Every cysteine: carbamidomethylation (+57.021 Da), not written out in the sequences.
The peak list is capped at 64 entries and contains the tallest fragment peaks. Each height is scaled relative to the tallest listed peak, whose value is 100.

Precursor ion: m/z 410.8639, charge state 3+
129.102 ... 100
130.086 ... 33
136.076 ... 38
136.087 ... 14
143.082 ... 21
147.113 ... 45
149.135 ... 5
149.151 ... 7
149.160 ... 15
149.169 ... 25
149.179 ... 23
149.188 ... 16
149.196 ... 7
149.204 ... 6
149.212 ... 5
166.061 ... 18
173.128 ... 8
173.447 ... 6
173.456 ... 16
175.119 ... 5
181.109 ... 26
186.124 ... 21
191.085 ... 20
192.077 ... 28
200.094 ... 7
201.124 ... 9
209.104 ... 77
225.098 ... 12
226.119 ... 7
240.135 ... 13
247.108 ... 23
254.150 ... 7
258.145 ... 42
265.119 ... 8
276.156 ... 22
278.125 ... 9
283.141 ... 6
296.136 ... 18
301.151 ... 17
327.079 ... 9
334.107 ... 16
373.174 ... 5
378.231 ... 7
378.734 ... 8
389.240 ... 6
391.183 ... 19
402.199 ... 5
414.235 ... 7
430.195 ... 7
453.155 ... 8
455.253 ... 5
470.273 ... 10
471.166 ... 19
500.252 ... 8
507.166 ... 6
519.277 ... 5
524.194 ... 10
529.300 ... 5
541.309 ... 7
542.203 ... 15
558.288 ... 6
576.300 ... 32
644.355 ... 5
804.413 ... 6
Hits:
  AHSMDIGKDEK (confidence 0.99)
Mods: none | Chemical formula: C50H83N15O19S | Monoisotopic mass: 1229.5710 Da | Precursor error: -0.9 ppm | Bonds covered: 9 of 10 | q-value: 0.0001 | Organism: Fusobacterium nucleatum
Matched peaks: 147.11: y1, 276.16: y2, 391.18: y3, 519.28: y4, 576.30: y5, 804.41: y7, 209.10: b2, 296.14: b3, 542.20: b5, 129.10: y1-H2O, 130.09: y1-NH3, 258.15: y2-H2O, 373.17: y3-H2O, 558.29: y5-H2O, 278.13: b3-H2O, 524.19: b5-H2O, 181.11: a2, 301.15: internal GKD, 334.11: internal SMD, 414.24: internal DIGK, 430.20: internal GKDE, 471.17: internal HSMD

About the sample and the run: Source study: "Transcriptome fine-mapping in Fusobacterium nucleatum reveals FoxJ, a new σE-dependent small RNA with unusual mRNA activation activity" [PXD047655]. The sample was sourced from Fusobacterium nucleatum subsp. nucleatum ATCC 23726. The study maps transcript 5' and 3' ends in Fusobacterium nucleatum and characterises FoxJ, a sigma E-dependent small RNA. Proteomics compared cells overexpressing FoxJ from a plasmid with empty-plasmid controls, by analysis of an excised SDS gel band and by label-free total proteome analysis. Sample details: strain: ATCC 23726; material: cells; genome: NZ_CP028109.1. Proteins were digested with trypsin. Peptides were fragmented with HCD and the spectra were recorded on Orbitrap Fusion.